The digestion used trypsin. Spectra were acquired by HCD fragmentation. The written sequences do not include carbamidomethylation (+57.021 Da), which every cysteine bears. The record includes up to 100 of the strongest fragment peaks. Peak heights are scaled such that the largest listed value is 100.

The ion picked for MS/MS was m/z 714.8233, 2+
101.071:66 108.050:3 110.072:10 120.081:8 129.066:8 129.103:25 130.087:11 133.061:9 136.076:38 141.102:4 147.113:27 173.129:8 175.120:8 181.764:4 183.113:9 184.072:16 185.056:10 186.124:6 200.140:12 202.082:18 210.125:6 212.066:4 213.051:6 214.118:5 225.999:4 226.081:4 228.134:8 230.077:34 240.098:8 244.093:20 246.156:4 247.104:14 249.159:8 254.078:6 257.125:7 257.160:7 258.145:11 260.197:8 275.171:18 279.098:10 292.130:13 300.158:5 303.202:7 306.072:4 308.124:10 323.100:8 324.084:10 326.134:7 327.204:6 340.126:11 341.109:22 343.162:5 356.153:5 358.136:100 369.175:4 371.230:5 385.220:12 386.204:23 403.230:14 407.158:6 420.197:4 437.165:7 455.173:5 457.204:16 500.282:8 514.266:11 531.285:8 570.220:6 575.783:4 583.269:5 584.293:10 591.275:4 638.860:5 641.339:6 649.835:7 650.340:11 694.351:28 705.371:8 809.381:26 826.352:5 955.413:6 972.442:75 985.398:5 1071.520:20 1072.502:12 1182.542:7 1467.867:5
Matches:
1. NDQVYDYQQQK, very high
Intensity explained: 67%
Bond coverage: 9 of 10
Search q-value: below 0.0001
Order taken from the database: N1-D2
Annotation: 101.071 [immonium Q], 129.103 [y1-H2O], 130.087 [y1-NH3], 136.076 [immonium Y], 147.113 [y1], 200.140 [int(QV-CO)], 202.082 [a2], 212.066 [b2-H2O], 213.051 [b2-NH3], 228.134 [int(QV)], 230.077 [b2], 244.093 [int(DQ)], 257.125 [int(QQ)], 257.160 [y2-H2O], 258.145 [y2-NH3], 275.171 [y2], 279.098 [int(YD)], 292.130 [int(YQ)], 340.126 [b3-H2O], 341.109 [b3-NH3], 343.162 [int(DQV)], 358.136 [b3], 385.220 [y3-H2O], 386.204 [y3-NH3], 403.230 [y3], 407.158 [int(DYQ)], 457.204 [b4], 514.266 [y4-NH3], 531.285 [y4], 570.220 [int(YDYQ)], 694.351 [y5], 809.381 [y6], 955.413 [y7-NH3], 972.442 [y7], 1071.520 [y8], 1182.542 [y9-NH3]